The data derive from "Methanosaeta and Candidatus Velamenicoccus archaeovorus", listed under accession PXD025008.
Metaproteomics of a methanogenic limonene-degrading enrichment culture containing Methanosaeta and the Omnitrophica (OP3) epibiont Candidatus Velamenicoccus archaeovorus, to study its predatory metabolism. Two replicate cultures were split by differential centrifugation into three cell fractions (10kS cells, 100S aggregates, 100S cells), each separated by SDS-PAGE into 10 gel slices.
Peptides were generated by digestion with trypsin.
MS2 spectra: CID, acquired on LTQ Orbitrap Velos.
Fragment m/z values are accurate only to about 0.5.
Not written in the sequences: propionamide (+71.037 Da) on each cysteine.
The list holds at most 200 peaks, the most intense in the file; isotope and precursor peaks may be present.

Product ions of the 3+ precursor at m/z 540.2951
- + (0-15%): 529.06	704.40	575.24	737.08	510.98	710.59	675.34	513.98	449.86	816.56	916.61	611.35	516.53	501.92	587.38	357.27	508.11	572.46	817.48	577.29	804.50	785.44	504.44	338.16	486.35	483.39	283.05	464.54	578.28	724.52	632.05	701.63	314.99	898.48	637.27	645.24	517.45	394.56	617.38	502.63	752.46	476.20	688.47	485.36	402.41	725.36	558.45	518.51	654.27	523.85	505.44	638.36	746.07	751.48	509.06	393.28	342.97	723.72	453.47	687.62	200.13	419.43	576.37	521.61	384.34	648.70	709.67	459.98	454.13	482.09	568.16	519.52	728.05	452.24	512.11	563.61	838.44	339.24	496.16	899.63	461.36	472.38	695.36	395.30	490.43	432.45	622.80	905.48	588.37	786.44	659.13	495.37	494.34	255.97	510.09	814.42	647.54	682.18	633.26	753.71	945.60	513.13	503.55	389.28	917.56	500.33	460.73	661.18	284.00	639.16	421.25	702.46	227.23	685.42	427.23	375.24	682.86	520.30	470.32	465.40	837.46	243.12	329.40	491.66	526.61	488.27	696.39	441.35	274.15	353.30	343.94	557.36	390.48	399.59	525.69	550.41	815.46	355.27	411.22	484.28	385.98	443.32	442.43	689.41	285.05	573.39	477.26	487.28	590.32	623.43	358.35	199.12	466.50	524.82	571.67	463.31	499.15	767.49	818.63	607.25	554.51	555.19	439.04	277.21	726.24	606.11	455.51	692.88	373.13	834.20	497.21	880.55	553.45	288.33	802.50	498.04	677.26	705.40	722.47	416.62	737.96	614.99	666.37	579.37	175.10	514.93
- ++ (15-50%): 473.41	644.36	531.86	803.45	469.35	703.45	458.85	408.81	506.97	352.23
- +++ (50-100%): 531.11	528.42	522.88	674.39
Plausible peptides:
1. AKFEVQIESTEPLK [0.99]
Modifications: none
Bonds covered: 10 of 13
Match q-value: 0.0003
Order not shown by the fragments: A1-K2, F3-E4, P12-L13
What each peak is: 352.23 -> b6²⁺; 357.27 -> y3; 358.35 -> y3 13C; 408.81 -> b7²⁺; 449.86 -> y8-H2O²⁺; 458.85 -> y8²⁺; 464.54 -> b8-H2O²⁺; 469.35 -> y4-NH3; 470.32 -> y4-NH3 13C; 473.41 -> b8²⁺; 486.35 -> y4; 487.28 -> y4 13C; 513.98 -> y9-H2O²⁺; 522.88 -> y9²⁺; 572.46 -> y10²⁺; 575.24 -> b5; 576.37 -> b5 13C; 587.38 -> y5; 588.37 -> y5 13C; 632.05 -> b11²⁺; 674.39 -> y6; 675.34 -> y6 13C; 703.45 -> b6; 704.40 -> b6 13C; 710.59 -> y12²⁺; 737.08 -> b13²⁺; 785.44 -> y7-H2O; 803.45 -> y7; 804.50 -> y7 13C; 816.56 -> b7; 916.61 -> y8; 917.56 -> y8 13C; 945.60 -> b8